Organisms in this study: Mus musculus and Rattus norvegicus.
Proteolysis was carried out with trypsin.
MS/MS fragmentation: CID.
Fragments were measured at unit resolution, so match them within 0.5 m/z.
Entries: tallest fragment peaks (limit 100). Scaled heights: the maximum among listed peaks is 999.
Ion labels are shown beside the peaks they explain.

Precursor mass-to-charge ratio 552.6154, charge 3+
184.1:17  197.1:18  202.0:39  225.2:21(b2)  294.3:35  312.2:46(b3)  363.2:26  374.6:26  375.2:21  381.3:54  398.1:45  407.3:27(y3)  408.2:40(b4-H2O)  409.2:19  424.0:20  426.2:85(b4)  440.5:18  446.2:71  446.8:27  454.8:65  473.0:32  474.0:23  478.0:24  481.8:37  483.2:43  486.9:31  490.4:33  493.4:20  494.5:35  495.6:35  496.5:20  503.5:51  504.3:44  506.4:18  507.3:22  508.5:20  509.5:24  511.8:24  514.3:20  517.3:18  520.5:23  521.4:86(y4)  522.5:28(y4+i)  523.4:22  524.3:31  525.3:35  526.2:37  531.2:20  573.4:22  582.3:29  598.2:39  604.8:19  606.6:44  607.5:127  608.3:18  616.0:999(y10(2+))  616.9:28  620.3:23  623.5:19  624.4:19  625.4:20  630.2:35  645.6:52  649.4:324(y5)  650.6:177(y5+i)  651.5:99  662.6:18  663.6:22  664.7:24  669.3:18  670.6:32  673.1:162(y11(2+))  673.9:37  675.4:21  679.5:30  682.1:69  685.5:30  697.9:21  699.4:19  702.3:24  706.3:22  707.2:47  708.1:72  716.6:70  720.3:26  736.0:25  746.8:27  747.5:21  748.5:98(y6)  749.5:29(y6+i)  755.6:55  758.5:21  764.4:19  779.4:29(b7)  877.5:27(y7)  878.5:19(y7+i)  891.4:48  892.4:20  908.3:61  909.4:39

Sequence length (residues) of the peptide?
Peptide length = 14 residues.

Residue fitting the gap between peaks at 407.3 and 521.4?
Gap of 114.1 observed, consistent with residue mass 114.0 for asparagine (N).

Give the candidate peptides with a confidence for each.
* (pyro)-QLSNPQQEVQNIFK (confidence 99%)

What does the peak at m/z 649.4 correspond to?
The m/z 649.4 peak is y5, meaning the last 5 residues (QNIFK), charge 1+.